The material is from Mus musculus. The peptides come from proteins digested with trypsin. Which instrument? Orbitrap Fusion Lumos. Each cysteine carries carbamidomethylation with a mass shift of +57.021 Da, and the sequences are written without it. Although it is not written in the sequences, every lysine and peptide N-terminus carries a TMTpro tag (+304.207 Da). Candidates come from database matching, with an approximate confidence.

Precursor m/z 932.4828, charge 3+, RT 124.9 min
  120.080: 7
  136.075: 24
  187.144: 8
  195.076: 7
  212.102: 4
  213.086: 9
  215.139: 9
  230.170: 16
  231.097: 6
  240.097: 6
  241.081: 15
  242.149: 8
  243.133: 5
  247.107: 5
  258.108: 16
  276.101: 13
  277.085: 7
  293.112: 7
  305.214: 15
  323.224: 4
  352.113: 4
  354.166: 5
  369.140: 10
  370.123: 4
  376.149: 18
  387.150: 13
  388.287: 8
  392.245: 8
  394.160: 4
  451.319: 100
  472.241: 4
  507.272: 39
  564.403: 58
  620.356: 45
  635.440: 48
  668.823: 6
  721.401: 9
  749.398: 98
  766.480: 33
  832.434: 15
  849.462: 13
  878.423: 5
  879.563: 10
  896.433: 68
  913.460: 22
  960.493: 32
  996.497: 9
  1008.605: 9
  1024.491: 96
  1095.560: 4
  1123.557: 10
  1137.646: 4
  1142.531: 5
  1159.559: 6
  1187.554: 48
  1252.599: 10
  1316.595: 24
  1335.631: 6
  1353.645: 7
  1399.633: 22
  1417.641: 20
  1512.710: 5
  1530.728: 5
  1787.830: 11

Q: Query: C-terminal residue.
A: Lysine, symbol K.

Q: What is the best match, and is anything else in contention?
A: SDLEM(ox)QYETLQEELMALK, probability 99%

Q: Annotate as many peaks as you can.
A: 451.32 [y1], 564.40 [y2], 635.44 [y3], 766.48 [y4], 879.56 [y5], 1008.61 [y6], 1137.65 [y7], 392.25 [b1], 507.27 [b2], 620.36 [b3], 749.40 [b4], 896.43 [b5], 1024.49 [b6], 1187.55 [b7], 1316.60 [b8], 1417.64 [b9], 1530.73 [b10], 1787.83 [b12], 832.43 [b5-CH4SO], 878.42 [b5-H2O], 960.49 [b6-CH4SO], 1123.56 [b7-CH4SO], 1252.60 [b8-CH4SO], 1353.65 [b9-CH4SO], 1399.63 [b9-H2O], 1512.71 [b10-H2O], 721.40 [a4], 996.50 [a6], 1159.56 [a7], 187.14 [TL-CO internal], 213.09 [ET-H2O internal], 215.14 [TL internal], 231.10 [ET internal], 240.10 [QE-H2O internal], 242.15 [LQ internal], 243.13 [LE internal], 258.11 [QE internal], 276.10 [M(ox)Q internal], 277.09 [EM(ox) internal], 293.11 [YE internal], 369.14 [QEE-H2O internal], 376.15 [YET-H2O internal], 387.15 [QEE internal], 394.16 [YET internal], 472.24 [ETLQ internal], 136.08 [immonium Y], 305.21 [whole tag]

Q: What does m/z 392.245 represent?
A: mz=392.245; ion=b1; description=the first residue (S), charge 1+

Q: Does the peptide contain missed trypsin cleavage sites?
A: None were missed.

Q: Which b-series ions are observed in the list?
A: b1, b2, b3, b4, b5, b6, b7, b8, b9, b10 and b12.